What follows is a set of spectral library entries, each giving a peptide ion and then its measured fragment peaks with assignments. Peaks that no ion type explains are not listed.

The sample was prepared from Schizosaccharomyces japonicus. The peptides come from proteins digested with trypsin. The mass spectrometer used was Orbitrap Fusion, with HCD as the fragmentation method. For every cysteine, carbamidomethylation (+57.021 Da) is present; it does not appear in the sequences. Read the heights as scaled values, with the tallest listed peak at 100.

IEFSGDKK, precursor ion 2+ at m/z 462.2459
129.103	15	y1-H2O
215.140	30	a2
243.135	24	b2
275.210	14	y2
396.706	6	y7-H2O^2+
407.158	7	int. FSGD
534.292	21	y5
663.356	8	y6-H2O
681.361	100	y6
792.390	11	y7-H2O
810.406	40	y7
Probability: 0.98

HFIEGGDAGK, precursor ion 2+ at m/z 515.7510
110.072	27	immonium H
129.103	14	y1-H2O
147.114	11	y1
186.125	8	y2-H2O
204.135	8	y2
257.141	42	a2
275.173	34	y3
285.137	49	b2
380.212	18	b3-H2O
398.221	9	b3
504.245	20	y6
506.745	11	precursor-H2O^2+
527.267	11	b4
633.289	27	y7
746.375	100	y8
756.337	24	b7
827.381	12	b8
884.394	15	b9
893.442	72	y9
Probability: 0.99